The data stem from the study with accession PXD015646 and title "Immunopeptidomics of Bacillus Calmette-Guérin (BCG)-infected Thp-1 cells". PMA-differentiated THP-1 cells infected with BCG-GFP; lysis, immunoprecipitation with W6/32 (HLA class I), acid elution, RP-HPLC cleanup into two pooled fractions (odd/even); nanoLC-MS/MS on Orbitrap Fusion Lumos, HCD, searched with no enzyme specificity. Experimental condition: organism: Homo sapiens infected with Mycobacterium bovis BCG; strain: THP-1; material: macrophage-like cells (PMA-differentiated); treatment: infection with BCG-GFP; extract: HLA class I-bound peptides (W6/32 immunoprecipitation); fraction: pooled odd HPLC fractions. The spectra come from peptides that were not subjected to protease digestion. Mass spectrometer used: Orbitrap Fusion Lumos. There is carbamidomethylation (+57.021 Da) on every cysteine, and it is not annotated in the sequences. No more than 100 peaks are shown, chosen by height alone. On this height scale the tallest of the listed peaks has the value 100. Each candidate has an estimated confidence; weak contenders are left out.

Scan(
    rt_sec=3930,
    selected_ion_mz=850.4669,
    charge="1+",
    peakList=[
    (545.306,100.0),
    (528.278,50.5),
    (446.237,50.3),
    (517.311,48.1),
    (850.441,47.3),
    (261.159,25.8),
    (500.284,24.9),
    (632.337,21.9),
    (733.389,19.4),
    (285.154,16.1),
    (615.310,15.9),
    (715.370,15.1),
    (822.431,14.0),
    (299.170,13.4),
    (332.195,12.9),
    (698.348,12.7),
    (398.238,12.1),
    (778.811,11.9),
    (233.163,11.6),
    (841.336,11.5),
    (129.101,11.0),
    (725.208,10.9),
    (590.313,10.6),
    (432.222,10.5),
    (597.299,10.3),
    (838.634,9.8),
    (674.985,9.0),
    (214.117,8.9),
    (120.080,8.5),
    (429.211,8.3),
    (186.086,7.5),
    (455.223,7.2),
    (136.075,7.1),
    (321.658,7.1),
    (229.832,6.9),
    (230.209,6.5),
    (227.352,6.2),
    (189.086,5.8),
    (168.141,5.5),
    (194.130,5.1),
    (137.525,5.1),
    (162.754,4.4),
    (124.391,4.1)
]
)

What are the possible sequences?
FLANVSTV
Assignment confidence: 0.99

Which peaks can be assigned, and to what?
120.080 imm(F), 186.086 internal AN, 189.086 internal ST, 214.117 internal NV, 233.163 a2, 261.159 b2, 285.154 internal ANV, 299.170 internal LAN, 332.195 b3, 398.238 internal LANV, 429.211 b4-NH3, 446.237 b4, 517.311 a5, 528.278 b5-NH3, 545.306 b5, 590.313 y6, 615.310 b6-NH3, 632.337 b6, 715.370 b7-H2O, 733.389 b7

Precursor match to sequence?
Theory gives m/z 850.4669; the error is then 0.0 ppm.